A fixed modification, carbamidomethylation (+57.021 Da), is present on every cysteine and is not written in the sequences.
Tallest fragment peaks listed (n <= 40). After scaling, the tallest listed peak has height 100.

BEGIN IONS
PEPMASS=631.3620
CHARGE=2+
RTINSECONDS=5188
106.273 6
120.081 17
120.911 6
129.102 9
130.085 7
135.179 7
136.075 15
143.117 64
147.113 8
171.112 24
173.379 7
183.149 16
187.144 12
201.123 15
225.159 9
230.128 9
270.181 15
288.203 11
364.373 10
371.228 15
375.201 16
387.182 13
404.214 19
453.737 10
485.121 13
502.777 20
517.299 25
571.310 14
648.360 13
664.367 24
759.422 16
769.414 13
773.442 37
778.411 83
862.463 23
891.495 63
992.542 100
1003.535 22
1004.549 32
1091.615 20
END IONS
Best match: GLVTLNFLQEK
Certainty: 99%
Modifications: none
Elemental formula: C58H96N14O17
Error: +1.3 ppm
Protein: Canalicular multispecific organic anion transporter 1 (KIW84_013641, A0A9D5GY39)
Protein's organism: Pisum sativum
Marked peaks: 147.113 (y1) | 404.214 (y3) | 517.299 (y4) | 664.367 (y5) | 778.411 (y6) | 891.495 (y7) | 992.542 (y8) | 1091.615 (y9) | 171.112 (b2) | 270.181 (b3) | 371.228 (b4) | 129.102 (y1-H2O) | 130.085 (y1-NH3) | 387.182 (y3-NH3) | 143.117 (a2) | 201.123 (internal VT) | 375.201 (internal LNF) | 120.081 (immonium F)

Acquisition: The material is from Lathyrus oleraceus. Recorded for this sample: material: chloroplast membrane fraction; extract: sucrose gradient membrane fraction, in-gel tryptic digest. Digestion enzyme: trypsin. Recorded on Orbitrap Eclipse.